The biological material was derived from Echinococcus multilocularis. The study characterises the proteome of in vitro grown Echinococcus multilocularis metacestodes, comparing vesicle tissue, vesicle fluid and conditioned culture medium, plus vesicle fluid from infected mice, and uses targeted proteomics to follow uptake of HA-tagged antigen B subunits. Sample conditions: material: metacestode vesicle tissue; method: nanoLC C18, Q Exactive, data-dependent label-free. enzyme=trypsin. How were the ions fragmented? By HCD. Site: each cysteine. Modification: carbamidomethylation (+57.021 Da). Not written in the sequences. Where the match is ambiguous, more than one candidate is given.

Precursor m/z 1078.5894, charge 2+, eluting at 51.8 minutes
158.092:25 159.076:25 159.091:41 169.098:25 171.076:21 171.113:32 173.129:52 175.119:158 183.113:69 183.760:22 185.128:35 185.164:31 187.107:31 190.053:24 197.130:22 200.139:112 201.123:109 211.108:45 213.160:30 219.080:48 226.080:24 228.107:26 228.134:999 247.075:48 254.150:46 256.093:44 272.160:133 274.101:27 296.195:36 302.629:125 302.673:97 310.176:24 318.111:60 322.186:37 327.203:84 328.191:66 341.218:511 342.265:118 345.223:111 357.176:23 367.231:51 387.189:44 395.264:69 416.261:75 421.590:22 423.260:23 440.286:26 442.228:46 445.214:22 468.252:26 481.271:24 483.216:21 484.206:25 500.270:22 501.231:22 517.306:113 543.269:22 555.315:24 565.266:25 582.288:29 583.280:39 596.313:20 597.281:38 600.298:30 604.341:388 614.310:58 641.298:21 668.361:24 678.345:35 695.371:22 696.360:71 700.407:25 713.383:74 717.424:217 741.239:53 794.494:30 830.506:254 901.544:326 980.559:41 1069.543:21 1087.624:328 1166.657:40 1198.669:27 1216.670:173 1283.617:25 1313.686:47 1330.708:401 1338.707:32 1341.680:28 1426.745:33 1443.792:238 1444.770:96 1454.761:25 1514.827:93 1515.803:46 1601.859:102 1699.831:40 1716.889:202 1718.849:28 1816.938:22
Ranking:
  INLVDSALNEWALLSTAGLR [secure, 99%]
Modified residues: none; Molecular formula: C96H158N26O30; Calculated mass: 2155.1637 Da; Error: +0.2 ppm; Share of listed intensity explained: 74%; Order not shown by the fragments: I1-N2, G18-L19
Assignments:
| m/z | ion |
|---|---|
| 158.09 | y1-NH3 |
| 159.08 | int SA |
| 159.09 | Imm-W |
| 171.11 | int GL |
| 173.13 | int LS-CO |
| 175.12 | y1 |
| 183.11 | int LS-H2O |
| 185.13 | int AL |
| 185.16 | int LV-CO |
| 200.14 | a2 |
| 201.12 | int LS |
| 211.11 | b2-NH3 |
| 213.16 | int LV |
| 228.13 | b2 |
| 254.15 | int SAL-H2O |
| 256.09 | int DSA-H2O |
| 272.16 | int SAL |
| 274.10 | int DSA |
| 327.20 | int NLV |
| 341.22 | b3 |
| 345.22 | y3 |
| 357.18 | int LNE |
| 387.19 | int DSAL |
| 416.26 | y4 |
| 423.26 | b4-NH3 |
| 440.29 | b4 |
| 442.23 | int NLVD |
| 517.31 | y5 |
| 555.32 | b5 |
| 604.34 | y6 |
| 695.37 | b7-H2O |
| 696.36 | b7-NH3 |
| 713.38 | b7 |
| 717.42 | y7 |
| 830.51 | y8 |
| 901.54 | y9 |
| 1069.54 | b10 |
| 1087.62 | y10 |
| 1216.67 | y11 |
| 1313.69 | y12-NH3 |
| 1330.71 | y12 |
| 1443.79 | y13 |
| 1514.83 | y14 |
| 1601.86 | y15 |
| 1716.89 | y16 |